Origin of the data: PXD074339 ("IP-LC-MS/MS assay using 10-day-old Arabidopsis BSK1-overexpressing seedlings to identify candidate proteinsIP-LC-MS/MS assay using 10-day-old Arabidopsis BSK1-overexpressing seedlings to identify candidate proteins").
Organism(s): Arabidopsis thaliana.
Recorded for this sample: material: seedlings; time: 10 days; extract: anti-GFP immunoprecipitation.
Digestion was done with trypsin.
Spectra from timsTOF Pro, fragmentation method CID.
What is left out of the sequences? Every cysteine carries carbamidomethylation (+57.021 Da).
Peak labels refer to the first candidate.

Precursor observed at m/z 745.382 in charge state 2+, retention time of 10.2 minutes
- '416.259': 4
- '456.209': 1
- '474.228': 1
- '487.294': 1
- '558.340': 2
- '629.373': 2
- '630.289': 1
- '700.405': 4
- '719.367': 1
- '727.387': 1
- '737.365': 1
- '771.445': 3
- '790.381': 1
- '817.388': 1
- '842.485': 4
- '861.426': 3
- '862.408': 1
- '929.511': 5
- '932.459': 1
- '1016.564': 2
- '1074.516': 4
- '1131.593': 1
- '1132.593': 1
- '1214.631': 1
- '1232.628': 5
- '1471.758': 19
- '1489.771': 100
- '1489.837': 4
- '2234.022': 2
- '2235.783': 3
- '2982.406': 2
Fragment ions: 1489.771 is precursor, 929.511 is y(11), 1232.628 is y(14), 700.405 is y(8), 416.259 is y(4), 1074.516 is b(12), 842.485 is y(10), 771.445 is y(9), 1016.564 is y(12), 558.340 is y(6), 629.373 is y(7), 1132.593 is y(13) iso1, 1131.593 is y(13), 487.294 is y(5), 932.459 is b(10), 790.381 is b(8), 456.209 is b(4)-H2O, 474.228 is b(4), 630.289 is b(6)-H2O, 1214.631 is y(14)-H2O
What it could be: {"EKTDSSAAAAAAPATK": 0.99}
Calculated monoisotopic mass: 1488.7420 Da
Explained intensity: 79%
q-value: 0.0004
Source protein: Photosystem I reaction center subunit II-1, chloroplastic (psaD1, Q9S7H1)
Position in protein: 46-61
Protein's organism: Arabidopsis thaliana
Precursor neutral mass: 1488.749 Da
Peptide ends: one end was not made by the enzyme
Residues the ladder does not order: E1-K2, P13-K16